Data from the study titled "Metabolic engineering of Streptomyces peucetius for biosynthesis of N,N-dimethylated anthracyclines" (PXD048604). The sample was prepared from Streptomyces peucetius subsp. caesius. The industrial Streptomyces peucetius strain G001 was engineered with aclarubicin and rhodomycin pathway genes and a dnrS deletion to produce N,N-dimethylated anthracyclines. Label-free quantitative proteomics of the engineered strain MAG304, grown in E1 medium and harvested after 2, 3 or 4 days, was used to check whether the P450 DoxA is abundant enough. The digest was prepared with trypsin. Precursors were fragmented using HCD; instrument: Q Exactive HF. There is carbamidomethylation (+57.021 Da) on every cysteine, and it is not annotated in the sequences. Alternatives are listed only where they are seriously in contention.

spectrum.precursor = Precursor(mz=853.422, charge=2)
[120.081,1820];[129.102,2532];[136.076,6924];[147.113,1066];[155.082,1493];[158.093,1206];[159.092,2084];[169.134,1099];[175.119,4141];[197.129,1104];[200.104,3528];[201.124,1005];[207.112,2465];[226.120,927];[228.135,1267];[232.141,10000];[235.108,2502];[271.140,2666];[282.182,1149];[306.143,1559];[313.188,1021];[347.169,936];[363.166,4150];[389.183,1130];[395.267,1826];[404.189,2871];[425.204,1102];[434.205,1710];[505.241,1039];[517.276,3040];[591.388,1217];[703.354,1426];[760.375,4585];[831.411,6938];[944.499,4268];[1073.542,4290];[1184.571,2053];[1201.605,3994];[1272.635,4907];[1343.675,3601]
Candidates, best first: {"YAQAAQEIAGWIGDGR": 0.99}
PTMs: none | Formula: C75H112N22O24 | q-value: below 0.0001 | Measured neutral mass: 1704.829 Da | Order not fixed by the main ion series: Y1-A2
Interpreted peaks: 175.119: y1+ | 232.141: y2+ | 347.169: y3+ | 404.189: y4+ | 517.276: y5+ | 703.354: y6+ | 760.375: y7+ | 831.411: y8+ | 944.499: y9+ | 1073.542: y10+ | 1201.605: y11+ | 1272.635: y12+ | 1343.675: y13+ | 235.108: b2+ | 363.166: b3+ | 434.205: b4+ | 505.241: b5+ | 158.093: y1-NH3+ | 1184.571: y11-NH3+ | 207.112: a2+ | 200.104: int(AQ) | 271.140: int(AQA) | 136.076: Imm-Y | 159.092: Imm-W